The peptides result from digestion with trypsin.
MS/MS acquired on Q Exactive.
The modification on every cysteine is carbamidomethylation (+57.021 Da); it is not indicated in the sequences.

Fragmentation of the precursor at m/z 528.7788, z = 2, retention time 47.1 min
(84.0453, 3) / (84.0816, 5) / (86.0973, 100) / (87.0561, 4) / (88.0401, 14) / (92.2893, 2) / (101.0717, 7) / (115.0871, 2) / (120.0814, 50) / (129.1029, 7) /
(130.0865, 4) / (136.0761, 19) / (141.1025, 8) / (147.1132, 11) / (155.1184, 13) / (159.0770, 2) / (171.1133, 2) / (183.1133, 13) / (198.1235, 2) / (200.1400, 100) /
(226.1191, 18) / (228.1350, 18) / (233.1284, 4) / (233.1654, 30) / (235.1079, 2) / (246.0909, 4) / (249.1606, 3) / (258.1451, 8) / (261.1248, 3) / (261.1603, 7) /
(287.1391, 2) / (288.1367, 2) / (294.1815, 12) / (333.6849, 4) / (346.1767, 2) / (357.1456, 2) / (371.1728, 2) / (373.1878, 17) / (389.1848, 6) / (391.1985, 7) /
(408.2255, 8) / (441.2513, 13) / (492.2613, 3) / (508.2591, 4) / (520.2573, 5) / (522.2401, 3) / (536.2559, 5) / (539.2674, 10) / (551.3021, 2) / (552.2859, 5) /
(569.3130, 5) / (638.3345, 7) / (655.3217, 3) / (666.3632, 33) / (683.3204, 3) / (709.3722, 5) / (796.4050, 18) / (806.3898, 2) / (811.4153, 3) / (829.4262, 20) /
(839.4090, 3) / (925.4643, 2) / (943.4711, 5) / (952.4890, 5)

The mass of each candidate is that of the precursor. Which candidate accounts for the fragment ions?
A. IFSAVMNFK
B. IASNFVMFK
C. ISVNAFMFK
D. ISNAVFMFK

A, sequence IFSAVMNFK. Matched b and y ions: 9 for A, 3 for B, 3 for C and 3 for D.

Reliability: 0.99
Interpreted peaks: 84.0816 [immonium K-17], 86.0973 [immonium L/I], 87.0561 [immonium N], 120.0814 [immonium F], 129.1029 [y1-18], 130.0865 [y1-17], 147.1132 [y1], 159.0770 [internal SA], 171.1133 [internal AV], 233.1654 [a2], 235.1079 [internal FS], 246.0909 [internal MN], 258.1451 [internal SAV], 261.1603 [b2], 294.1815 [y2], 389.1848 [internal SAVM], 391.1985 [y3-17], 408.2255 [y3], 522.2401 [y4-17], 539.2674 [y4], 638.3345 [y5], 709.3722 [y6], 796.4050 [y7], 925.4643 [y8-18], 943.4711 [y8]
Likely co-fragmented peptide: NIYPQFFK, 2+, precursor 528.78. Ions: 228.1350 [b2], 441.2513 [y3], 569.3130 [y4], 666.3632 [y5], 829.4262 [y6]